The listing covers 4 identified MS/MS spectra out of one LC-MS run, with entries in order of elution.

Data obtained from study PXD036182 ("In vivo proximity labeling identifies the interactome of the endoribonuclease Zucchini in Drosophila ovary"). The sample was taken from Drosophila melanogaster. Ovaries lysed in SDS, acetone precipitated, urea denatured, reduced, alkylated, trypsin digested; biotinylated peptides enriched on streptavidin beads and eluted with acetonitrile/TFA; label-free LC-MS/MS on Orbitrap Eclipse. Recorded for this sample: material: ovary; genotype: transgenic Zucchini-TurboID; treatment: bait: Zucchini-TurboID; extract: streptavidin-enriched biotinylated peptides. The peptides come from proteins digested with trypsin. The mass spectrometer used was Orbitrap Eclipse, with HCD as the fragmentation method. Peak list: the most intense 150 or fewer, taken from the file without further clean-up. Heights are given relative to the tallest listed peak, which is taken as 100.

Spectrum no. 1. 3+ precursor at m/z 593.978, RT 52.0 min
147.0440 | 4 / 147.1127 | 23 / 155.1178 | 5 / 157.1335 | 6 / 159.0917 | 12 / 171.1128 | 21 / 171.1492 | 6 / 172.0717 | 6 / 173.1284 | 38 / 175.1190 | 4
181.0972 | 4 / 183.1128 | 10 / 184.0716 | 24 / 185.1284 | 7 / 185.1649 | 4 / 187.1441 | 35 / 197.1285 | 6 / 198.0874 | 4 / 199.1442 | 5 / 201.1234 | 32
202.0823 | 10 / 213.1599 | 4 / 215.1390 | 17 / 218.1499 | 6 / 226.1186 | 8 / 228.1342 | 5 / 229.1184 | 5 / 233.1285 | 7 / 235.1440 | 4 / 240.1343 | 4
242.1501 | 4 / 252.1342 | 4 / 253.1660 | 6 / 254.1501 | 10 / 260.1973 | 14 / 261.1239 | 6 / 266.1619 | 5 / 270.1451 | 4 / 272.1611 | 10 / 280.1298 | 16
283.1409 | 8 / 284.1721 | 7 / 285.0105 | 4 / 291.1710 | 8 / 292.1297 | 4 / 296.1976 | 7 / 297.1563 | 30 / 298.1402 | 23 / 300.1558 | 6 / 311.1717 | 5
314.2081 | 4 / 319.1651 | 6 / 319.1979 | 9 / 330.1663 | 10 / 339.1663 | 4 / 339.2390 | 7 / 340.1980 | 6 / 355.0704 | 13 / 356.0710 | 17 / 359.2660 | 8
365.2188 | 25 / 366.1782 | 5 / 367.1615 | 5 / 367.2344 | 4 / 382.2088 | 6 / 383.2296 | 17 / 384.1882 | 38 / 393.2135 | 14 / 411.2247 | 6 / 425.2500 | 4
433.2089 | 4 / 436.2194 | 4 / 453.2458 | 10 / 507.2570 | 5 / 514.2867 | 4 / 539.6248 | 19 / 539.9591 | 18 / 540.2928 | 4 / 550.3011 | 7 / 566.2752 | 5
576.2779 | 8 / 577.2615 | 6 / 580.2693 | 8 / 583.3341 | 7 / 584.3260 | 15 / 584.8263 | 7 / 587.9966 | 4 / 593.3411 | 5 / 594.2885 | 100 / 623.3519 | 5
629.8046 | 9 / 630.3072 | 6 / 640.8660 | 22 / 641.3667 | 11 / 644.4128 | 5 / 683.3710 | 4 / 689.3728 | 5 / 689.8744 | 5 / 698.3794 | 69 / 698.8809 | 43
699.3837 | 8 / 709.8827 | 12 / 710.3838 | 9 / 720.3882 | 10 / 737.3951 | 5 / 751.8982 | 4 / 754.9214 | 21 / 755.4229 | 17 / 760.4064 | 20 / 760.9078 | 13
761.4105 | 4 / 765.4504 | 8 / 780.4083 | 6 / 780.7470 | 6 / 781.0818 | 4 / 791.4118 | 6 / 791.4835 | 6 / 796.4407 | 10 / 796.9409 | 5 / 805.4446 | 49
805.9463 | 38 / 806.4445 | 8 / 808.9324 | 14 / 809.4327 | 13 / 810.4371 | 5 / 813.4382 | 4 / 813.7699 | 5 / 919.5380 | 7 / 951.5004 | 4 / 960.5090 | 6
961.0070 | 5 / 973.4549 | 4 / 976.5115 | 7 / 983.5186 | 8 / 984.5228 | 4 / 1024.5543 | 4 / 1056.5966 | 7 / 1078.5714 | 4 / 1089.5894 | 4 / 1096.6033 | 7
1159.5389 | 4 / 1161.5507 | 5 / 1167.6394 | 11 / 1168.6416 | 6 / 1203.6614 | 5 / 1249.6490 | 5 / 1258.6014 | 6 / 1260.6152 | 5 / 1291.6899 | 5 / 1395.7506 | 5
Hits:
1. YPTSQFHQFWVVLK, probability 0.90
Bonds covered: 11 of 13 | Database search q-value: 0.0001 | Stretches of unproven order: S4-Q5, W10-V11
Peak labels: 147.1127 is y1, 159.0917 is immonium W, 233.1285 is a2, 260.1973 is y2, 261.1239 is b2, 359.2660 is y3, 539.6248 is y13+++, 539.9591 is y13+++ isotope, 540.2928 is y13+++ 2nd isotope, 577.2615 is b5, 644.4128 is y5, 709.8827 is y11++, 710.3838 is y11++ isotope, 751.8982 is y12-NH3++, 760.4064 is y12++, 760.9078 is y12++ isotope, 761.4105 is y12++ 2nd isotope, 791.4835 is y6, 808.9324 is y13++, 809.4327 is y13++ isotope, 919.5380 is y7, 1056.5966 is y8, 1203.6614 is y9

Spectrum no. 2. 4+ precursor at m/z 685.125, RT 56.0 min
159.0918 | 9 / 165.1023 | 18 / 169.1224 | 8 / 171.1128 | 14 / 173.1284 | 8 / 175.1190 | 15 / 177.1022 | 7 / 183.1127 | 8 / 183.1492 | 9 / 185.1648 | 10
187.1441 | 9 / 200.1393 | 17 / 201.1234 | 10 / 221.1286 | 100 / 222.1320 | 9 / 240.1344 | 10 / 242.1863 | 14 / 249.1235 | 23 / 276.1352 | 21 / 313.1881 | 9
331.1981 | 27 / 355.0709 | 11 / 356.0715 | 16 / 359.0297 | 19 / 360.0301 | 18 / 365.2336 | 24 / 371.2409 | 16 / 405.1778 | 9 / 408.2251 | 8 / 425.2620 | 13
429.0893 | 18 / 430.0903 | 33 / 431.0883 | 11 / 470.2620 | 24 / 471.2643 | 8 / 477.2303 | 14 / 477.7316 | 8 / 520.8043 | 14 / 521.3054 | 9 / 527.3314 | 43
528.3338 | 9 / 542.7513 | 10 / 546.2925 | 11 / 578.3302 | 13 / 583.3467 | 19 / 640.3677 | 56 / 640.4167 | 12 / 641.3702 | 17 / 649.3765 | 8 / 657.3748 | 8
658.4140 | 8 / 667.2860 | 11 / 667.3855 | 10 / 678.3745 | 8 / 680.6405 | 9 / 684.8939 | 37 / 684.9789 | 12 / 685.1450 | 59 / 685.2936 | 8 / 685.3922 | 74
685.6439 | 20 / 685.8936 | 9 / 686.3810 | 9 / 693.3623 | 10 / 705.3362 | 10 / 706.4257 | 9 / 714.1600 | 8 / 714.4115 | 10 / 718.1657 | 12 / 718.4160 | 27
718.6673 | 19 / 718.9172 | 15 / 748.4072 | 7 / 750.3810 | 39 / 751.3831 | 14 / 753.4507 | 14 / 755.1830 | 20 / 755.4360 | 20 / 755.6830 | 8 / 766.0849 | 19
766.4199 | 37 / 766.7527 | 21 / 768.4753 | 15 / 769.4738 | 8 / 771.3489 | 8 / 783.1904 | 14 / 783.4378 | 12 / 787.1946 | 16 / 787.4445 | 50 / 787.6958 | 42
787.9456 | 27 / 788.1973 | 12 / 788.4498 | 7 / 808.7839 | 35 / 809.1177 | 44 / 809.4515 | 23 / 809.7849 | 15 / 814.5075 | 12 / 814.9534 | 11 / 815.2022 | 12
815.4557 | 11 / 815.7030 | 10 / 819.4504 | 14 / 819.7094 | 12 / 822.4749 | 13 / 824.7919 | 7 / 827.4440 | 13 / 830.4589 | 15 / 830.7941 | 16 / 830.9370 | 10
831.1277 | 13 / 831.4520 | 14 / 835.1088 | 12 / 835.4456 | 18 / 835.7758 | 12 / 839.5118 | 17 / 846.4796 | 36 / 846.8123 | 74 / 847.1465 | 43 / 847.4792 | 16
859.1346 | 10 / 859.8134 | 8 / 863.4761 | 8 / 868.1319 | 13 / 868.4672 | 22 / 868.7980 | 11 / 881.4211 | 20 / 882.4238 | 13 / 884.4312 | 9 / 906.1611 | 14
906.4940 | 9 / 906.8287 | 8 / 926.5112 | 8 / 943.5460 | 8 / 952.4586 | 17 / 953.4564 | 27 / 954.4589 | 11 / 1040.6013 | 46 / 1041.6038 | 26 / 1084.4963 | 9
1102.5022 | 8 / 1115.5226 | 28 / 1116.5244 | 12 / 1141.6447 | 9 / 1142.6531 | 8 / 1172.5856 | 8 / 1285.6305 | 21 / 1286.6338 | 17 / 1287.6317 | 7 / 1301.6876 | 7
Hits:
1. TFEALHLKASLLKGIYAMGFNTPSK, probability 0.90
Bonds covered: 10 of 24 | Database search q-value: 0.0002 | Stretches of unproven order: T1-F2, A4-K13, G14-I15, N21-T22, P23-K25
Peak labels: 221.1286 is a2, 222.1320 is a2 isotope, 249.1235 is b2, 313.1881 is y3-H2O, 331.1981 is y3, 546.2925 is y5, 693.3623 is y6, 718.4160 is b13-NH3++, 718.9172 is b13-NH3++ isotope, 750.3810 is y7, 751.3831 is y7 isotope, 787.4445 is y22+++, 830.4589 is y23+++, 830.7941 is y23+++ isotope, 831.1277 is y23+++ 2nd isotope, 881.4211 is y8, 882.4238 is y8 isotope, 952.4586 is y9, 1115.5226 is y10, 1116.5244 is y10 isotope, 1285.6305 is y12, 1286.6338 is y12 isotope, 1287.6317 is y12 2nd isotope

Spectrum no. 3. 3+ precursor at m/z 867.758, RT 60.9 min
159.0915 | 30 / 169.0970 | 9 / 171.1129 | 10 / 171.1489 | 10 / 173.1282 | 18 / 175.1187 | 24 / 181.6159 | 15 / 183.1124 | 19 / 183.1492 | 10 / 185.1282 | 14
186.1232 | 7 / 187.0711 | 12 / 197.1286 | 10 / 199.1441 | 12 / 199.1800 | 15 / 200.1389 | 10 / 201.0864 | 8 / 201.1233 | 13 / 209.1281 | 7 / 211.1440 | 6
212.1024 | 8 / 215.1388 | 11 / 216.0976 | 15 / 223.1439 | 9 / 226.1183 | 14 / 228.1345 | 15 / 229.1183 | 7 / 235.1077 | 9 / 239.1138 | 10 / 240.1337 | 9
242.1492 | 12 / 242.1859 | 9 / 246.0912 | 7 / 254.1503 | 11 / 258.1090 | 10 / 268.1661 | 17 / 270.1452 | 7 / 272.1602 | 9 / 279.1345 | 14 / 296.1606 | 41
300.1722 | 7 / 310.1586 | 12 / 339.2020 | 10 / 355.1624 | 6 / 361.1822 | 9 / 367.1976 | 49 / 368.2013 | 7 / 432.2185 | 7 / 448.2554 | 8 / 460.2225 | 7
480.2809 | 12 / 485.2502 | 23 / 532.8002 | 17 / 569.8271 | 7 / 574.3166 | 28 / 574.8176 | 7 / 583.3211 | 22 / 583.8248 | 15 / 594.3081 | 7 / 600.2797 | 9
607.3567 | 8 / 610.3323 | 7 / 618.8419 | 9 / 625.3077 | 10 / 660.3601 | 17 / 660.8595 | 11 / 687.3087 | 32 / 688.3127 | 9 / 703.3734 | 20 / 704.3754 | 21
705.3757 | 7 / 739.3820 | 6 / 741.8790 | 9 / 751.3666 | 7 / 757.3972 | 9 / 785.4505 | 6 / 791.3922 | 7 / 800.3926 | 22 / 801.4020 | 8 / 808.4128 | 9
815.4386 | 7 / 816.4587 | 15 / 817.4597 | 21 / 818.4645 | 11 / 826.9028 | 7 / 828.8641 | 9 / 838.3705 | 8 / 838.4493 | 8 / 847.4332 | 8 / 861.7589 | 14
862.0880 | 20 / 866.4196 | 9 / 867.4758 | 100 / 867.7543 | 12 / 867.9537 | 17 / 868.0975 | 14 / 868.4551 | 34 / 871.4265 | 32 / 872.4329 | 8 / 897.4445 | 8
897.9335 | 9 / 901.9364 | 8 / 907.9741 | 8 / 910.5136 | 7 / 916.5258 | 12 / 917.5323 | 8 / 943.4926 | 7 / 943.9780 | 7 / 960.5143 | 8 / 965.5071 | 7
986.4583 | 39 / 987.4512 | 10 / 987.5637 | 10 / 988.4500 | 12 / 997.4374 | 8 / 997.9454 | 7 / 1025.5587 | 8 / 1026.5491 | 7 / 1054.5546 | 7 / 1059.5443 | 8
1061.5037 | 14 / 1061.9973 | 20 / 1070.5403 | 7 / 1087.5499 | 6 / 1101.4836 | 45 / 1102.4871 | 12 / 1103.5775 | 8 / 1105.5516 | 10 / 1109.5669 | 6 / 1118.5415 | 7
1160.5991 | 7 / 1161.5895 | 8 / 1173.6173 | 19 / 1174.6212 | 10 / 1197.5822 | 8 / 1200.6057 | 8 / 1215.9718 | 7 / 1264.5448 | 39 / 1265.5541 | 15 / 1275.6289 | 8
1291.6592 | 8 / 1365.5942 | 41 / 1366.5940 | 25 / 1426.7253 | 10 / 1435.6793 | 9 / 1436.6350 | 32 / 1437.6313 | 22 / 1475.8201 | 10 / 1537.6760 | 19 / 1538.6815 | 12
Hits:
1. (-17.03)-QALALKAFTHTATYDDAISDYFR, probability 0.99
Bonds covered: 15 of 22 | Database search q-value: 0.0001 | Stretches of unproven order: Q1-L3, K6-H10, Y21-F22
Peak labels: 173.1282 is int(IS-CO), 175.1187 is y1, 183.1124 is int(IS-H2O), 185.1282 is int(AL), 187.0711 is int(DA), 200.1389 is int(KA), 201.1233 is int(IS), 239.1138 is int(TH), 242.1859 is int(LK), 254.1503 is int(AIS-H2O), 268.1661 is a3, 272.1602 is int(AIS), 279.1345 is b3-NH3, 296.1606 is b3, 339.2020 is a4, 367.1976 is b4, 368.2013 is b4 isotope, 448.2554 is int(KAFT), 480.2809 is b5, 485.2502 is y3, 532.8002 is b10++, 574.3166 is b11-H2O++, 574.8176 is b11-H2O++ isotope, 583.3211 is b11++, 583.8248 is b11++ isotope, 600.2797 is y4, 610.3323 is b12-NH3++, 618.8419 is b12++, 660.3601 is b13-H2O++, 660.8595 is b13-H2O++ isotope, 687.3087 is y5, 688.3127 is y5 isotope, 800.3926 is y6, 801.4020 is y6 isotope, 808.4128 is b15++, 828.8641 is y14-H2O++, 861.7589 is prec-H2O+++, 862.0880 is prec-H2O+++ isotope, 867.7543 is prec+++, 871.4265 is y7, 872.4329 is y7 isotope, 986.4583 is y8, 988.4500 is y17-H2O++, 1061.5037 is y18++, 1061.9973 is y18++ isotope, 1101.4836 is y9, 1102.4871 is y9 isotope, 1264.5448 is y10, 1265.5541 is y10 isotope, 1365.5942 is y11, 1366.5940 is y11 isotope, 1436.6350 is y12, 1437.6313 is y12 isotope, 1537.6760 is y13, 1538.6815 is y13 isotope

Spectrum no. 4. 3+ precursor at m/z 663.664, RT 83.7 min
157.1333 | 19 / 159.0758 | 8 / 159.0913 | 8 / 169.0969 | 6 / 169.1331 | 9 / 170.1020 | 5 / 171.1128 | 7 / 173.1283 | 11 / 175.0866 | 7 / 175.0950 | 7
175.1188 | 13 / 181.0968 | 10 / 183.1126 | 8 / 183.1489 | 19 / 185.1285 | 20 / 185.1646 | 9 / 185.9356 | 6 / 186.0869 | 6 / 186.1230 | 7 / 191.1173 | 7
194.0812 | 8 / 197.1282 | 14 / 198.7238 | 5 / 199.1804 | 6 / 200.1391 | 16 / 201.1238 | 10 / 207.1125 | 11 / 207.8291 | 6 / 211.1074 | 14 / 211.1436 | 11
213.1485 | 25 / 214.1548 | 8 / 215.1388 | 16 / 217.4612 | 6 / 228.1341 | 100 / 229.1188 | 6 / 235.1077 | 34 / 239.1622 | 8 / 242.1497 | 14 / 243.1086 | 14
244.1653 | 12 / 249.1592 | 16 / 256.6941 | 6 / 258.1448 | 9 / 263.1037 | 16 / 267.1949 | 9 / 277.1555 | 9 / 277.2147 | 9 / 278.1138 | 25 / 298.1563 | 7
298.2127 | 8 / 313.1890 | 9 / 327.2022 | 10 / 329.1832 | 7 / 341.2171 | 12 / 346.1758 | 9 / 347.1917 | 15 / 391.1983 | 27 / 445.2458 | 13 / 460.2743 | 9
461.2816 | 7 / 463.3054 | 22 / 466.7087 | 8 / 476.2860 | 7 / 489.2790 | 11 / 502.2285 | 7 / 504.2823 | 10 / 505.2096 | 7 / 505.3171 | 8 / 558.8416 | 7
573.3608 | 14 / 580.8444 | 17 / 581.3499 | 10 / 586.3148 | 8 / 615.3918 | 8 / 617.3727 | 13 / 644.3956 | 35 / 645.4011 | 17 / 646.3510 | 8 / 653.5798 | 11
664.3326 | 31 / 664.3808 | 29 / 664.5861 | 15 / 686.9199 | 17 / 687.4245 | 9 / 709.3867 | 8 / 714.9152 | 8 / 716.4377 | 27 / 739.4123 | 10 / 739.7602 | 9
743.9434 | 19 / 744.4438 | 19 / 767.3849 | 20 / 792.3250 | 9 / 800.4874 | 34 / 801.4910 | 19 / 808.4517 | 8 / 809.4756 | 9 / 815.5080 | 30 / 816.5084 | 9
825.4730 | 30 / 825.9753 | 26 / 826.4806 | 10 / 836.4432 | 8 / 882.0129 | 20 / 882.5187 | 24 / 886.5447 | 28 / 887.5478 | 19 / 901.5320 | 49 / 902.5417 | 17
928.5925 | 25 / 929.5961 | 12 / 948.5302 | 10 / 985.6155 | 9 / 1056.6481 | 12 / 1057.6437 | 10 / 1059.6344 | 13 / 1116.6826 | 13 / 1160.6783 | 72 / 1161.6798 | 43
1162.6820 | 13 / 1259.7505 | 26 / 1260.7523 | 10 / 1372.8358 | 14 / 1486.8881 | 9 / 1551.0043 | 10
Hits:
1. DFNQAFSFMTGVALLAEK, probability 0.90
Bonds covered: 8 of 17 | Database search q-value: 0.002 | Stretches of unproven order: D1-F2, N3-Q4, A5-M9, G11-V12, A16-K18
Peak labels: 235.1077 is a2, 258.1448 is y2-H2O, 263.1037 is b2, 329.1832 is y3-H2O, 347.1917 is y3, 460.2743 is y4, 505.2096 is b4, 573.3608 is y5, 644.3956 is y6, 645.4011 is y6 isotope, 792.3250 is b7-H2O, 800.4874 is y8, 801.4910 is y8 isotope, 901.5320 is y9, 902.5417 is y9 isotope